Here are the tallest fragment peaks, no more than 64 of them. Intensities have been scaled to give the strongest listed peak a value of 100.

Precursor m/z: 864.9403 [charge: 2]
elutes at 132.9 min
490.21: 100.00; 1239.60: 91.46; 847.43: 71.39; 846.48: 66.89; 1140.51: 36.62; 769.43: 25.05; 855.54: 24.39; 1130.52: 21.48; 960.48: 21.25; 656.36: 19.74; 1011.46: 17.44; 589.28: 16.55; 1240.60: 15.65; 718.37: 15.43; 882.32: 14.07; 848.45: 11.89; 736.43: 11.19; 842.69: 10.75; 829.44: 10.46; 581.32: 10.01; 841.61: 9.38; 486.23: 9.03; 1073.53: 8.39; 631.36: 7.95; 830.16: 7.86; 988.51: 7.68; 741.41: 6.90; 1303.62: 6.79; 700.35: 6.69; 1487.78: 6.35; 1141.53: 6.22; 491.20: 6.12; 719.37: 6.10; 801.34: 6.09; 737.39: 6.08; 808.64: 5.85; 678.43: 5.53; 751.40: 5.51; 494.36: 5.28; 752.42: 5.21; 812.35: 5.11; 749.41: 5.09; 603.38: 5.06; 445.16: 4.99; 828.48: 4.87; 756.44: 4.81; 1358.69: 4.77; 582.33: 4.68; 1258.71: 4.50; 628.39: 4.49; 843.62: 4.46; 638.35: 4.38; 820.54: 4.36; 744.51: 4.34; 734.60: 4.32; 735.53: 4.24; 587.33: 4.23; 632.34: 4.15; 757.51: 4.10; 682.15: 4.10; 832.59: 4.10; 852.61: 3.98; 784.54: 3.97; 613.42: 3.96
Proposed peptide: (cam)-AIEDLGLLEEVPMDK
Est. probability: 0.80
Alternative assignments: something unlisted (0.20)
Observed mass: 1727.866 Da
Annotation: 486.23 -> b4 | 490.21 -> y4 | 491.20 -> y4 iso1 | 581.32 -> b5-H2O | 582.33 -> b5-H2O iso1 | 589.28 -> y5 | 628.39 -> a6 | 638.35 -> b6-H2O | 656.36 -> b6 | 700.35 -> y6-H2O | 718.37 -> y6 | 719.37 -> y6 iso1 | 741.41 -> a7 | 744.51 -> y13++ | 751.40 -> b7-H2O | 769.43 -> b7 | 829.44 -> y7-H2O | 847.43 -> y7 | 848.45 -> y7 iso1 | 960.48 -> y8 | 1011.46 -> b9 | 1073.53 -> y9 | 1130.52 -> y10 | 1140.51 -> b10 | 1141.53 -> b10 iso1 | 1239.60 -> b11 | 1240.60 -> b11 iso1 | 1358.69 -> y12 | 1487.78 -> y13

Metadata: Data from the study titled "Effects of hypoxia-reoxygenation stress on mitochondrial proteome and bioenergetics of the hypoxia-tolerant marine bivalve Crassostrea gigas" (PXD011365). The sample originates from Magallana gigas. Sample conditions: material: gill mitochondria; extract: phosphoprotein-enriched mitochondrial proteins. Proteins were proteolysed with trypsin. MS/MS fragmentation: CID. MS2 resolution: low (0.5 m/z tolerance).